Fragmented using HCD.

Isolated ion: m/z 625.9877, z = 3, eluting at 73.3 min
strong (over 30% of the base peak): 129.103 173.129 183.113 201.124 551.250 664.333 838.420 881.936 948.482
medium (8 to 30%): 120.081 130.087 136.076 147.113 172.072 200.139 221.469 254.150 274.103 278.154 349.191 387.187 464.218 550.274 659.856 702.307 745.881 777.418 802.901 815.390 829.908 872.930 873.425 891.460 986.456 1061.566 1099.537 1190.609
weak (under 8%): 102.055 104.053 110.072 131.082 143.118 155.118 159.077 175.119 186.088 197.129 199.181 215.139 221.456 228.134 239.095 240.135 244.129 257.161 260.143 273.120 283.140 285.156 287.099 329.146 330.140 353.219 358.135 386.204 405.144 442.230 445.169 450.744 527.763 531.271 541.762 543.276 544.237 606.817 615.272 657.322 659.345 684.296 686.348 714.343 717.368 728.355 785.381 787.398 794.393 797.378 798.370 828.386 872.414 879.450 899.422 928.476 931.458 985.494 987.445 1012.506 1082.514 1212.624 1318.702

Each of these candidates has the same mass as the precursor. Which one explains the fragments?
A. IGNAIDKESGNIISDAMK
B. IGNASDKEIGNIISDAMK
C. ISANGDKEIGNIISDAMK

C, namely ISANGDKEIGNIISDAMK.

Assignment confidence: 99%
Peaks accounted for: {"102.055": "imm. E", "104.053": "imm. M", "129.103": "y1-H2O", "130.087": "y1-NH3", "131.082": "internal SA-CO", "147.113": "y1", "159.077": "internal SA", "172.072": "internal NG", "173.129": "a2", "183.113": "b2-H2O", "186.088": "internal AN", "200.139": "internal NI-CO", "201.124": "b2", "228.134": "internal NI", "244.129": "internal DK", "254.150": "b3-H2O", "260.143": "y2-H2O", "273.120": "internal SAN", "274.103": "internal SDA", "278.154": "y2", "285.156": "internal IGN", "287.099": "internal NGD", "330.140": "internal SANG", "349.191": "y3", "358.135": "internal ANGD", "386.204": "b4", "387.187": "internal ISDA", "405.144": "internal SDAM", "464.218": "y4", "541.762": "b11-NH3^2", "550.274": "b11^2", "551.250": "y5", "606.817": "b12^2", "659.856": "y12^2", "664.333": "y6", "686.348": "b7", "717.368": "y13^2", "745.881": "y14^2", "777.418": "y7", "787.398": "a8", "794.393": "y15-NH3^2", "797.378": "b8-H2O", "798.370": "b8-NH3", "802.901": "y15^2", "815.390": "b8", "829.908": "y16-NH3^2", "838.420": "y16^2", "872.930": "y17-H2O^2", "873.425": "y17-NH3^2", "881.936": "y17^2", "891.460": "y8", "928.476": "b9", "931.458": "y9-NH3", "948.482": "y9", "985.494": "b10", "1061.566": "y10", "1082.514": "b11-NH3", "1099.537": "b11", "1190.609": "y11", "1212.624": "b12", "1318.702": "y12"}